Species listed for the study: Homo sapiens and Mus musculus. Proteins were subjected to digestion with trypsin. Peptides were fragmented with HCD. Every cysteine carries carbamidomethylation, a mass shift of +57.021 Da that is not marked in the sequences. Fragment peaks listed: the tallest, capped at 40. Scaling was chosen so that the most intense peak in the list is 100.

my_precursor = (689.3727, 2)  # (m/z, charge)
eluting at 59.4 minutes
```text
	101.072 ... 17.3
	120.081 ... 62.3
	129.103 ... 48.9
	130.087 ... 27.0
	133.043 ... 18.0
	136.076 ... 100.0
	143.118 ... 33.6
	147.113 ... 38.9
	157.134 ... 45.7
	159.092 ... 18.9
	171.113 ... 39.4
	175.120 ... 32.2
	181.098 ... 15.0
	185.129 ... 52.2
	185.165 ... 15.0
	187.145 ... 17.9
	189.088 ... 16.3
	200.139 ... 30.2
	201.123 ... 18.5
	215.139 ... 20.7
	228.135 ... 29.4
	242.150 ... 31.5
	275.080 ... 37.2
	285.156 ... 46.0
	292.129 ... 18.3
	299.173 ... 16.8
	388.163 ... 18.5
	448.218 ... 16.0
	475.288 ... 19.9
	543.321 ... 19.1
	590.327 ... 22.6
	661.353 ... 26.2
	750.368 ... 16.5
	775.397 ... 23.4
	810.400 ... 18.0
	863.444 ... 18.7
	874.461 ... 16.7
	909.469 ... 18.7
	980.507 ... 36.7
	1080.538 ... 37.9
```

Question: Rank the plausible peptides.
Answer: GINIAVVNYETGK [0.99]

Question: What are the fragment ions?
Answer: {"y(1)-18": 129.103, "y(1)-17": 130.087, "imm(Y)": 136.076, "a(2)": 143.118, "y(1)": 147.113, "b(2)": 171.113, "b(3)": 285.156, "internal NIA": 299.173, "y(7)": 810.400, "y(8)": 909.469, "y(9)": 980.507}

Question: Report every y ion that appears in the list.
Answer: y1, y7, y8 and y9.

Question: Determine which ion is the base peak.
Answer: The peak at m/z 136.076 is the ion imm(Y), which here means the immonium ion of tyrosine.

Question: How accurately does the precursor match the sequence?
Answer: theoretical_mz=689.3723; error=+0.6 ppm.

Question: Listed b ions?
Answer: b2 and b3.